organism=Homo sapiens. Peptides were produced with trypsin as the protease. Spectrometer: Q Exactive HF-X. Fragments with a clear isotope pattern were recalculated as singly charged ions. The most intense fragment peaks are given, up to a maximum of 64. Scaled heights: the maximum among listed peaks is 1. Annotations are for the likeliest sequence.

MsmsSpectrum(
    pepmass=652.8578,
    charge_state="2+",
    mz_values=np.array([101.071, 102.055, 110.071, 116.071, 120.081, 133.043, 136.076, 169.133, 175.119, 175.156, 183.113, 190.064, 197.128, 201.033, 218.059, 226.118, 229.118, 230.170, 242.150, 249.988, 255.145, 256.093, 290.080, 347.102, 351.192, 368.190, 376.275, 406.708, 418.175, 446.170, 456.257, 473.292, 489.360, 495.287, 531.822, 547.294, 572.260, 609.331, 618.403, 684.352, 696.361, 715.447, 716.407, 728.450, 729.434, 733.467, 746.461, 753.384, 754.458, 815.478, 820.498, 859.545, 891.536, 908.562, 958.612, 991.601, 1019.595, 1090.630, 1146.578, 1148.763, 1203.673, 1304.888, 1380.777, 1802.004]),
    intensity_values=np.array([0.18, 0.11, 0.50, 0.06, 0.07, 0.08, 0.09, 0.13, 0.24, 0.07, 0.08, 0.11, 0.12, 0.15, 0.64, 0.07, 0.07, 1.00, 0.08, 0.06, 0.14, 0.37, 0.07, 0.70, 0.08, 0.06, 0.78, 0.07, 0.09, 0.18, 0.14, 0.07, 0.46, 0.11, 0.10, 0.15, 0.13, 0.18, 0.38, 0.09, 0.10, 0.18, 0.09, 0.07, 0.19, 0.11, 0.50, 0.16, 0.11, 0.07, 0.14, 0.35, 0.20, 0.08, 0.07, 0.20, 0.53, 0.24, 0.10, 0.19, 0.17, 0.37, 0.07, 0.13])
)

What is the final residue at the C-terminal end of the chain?
K = lysine.

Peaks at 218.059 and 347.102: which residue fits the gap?
The two peaks differ by 129.043; this matches glutamate (E), residue mass 129.043.

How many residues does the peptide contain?
A total of 9 residues.

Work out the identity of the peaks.
376.275 [y1 +K(+229.16)], 489.360 [y2 +I], 618.403 [y3 +E], 746.461 [y4 +Q], 859.545 [y5 +I], 958.612 [y6 +V], 218.059 [b2 +GC(+57.02)], 347.102 [b3 +E], 446.170 [b4 +V], 728.450 [y4-H2O], 729.434 [y4-NH3], 190.064 [a2], 418.175 [a4], 101.071 [imm. Q], 102.055 [imm. E], 133.043 [imm. C(cam)], 230.170 [whole tag]

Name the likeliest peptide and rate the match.
GC(+57.02)EVIQEIK(+229.16) (99%)

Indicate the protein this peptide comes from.
RNA-binding protein RO60 (RO60, P10155), residues 70 to 78.

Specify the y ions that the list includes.
y1, y2, y3, y4, y5 and y6.

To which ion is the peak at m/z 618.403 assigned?
Ion: y3. m/z: 618.403. Corresponds to the last 3 residues (EIK), charge 1+.

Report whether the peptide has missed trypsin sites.
No, none.